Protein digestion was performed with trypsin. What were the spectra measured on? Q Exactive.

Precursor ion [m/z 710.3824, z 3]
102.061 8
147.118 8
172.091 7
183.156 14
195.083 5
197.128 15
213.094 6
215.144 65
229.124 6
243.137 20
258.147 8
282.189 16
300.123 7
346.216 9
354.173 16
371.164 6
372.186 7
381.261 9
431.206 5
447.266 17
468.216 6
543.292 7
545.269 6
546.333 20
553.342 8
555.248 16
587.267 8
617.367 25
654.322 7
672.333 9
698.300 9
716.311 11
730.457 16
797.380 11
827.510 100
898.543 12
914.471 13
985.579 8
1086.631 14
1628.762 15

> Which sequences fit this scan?
EIEGGTEVVETSAPLAVTAQK (99%)

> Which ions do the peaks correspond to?
* 147.118 = y1
* 215.144 = a2
* 229.124 = int(EV)
* 243.137 = b2
* 258.147 = y2-NH3
* 282.189 = int(APL)
* 346.216 = y3
* 354.173 = b3-H2O
* 372.186 = b3
* 381.261 = int(PLAV)
* 447.266 = y4
* 468.216 = b5-H2O
* 546.333 = y5
* 553.342 = int(PLAVTA)
* 587.267 = b6
* 617.367 = y6
* 698.300 = b7-H2O
* 716.311 = b7
* 730.457 = y7
* 797.380 = b8-H2O
* 827.510 = y8
* 898.543 = y9
* 914.471 = b9
* 985.579 = y10
* 1086.631 = y11

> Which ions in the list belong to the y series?
y1, y3, y4, y5, y6, y7, y8, y9, y10 and y11.